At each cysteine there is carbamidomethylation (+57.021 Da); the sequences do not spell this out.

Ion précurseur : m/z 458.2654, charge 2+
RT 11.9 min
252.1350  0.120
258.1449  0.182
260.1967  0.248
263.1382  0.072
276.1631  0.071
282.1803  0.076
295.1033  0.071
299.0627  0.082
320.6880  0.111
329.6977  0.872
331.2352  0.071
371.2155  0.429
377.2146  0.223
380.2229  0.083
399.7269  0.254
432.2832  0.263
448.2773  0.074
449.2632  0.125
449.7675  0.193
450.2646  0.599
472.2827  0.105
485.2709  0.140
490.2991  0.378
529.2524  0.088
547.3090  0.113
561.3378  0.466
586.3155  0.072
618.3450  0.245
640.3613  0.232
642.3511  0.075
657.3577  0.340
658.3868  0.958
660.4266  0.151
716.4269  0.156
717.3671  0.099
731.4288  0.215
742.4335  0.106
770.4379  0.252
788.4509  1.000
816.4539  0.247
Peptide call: VGTPAITTR
Assignment confidence: 0.99
Modifications: none; Elemental formula: C39H70N12O13; Error: -2.5 ppm; Intensity explained: 50%; Organism: Myxococcus xanthus; Residues the ladder does not order: T8-R9
Fragment ions: 258.1449 b3, 276.1631 y2, 282.1803 int(PAI), 320.6880 y6-18^2, 329.6977 y6^2, 371.2155 y7-18^2, 377.2146 y3, 380.2229 y7^2, 399.7269 y8-18^2, 449.2632 precursor-18^2, 472.2827 y4-18, 490.2991 y4, 561.3378 y5, 640.3613 b7, 658.3868 y6, 816.4539 y8

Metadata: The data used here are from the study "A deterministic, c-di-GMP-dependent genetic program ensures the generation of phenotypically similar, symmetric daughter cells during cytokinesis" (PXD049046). This one is from Myxococcus xanthus. Experimental condition: material: cells; treatment: biotin 100 µM and cephalexin 35 µg/ml; time: 4 h; medium: 1% CTT liquid medium; extract: streptavidin enrichment of biotinylated proteins, on-bead tryptic digest. The enzyme used for digestion was trypsin. Instrument = Orbitrap Exploris 480; fragmentation = HCD.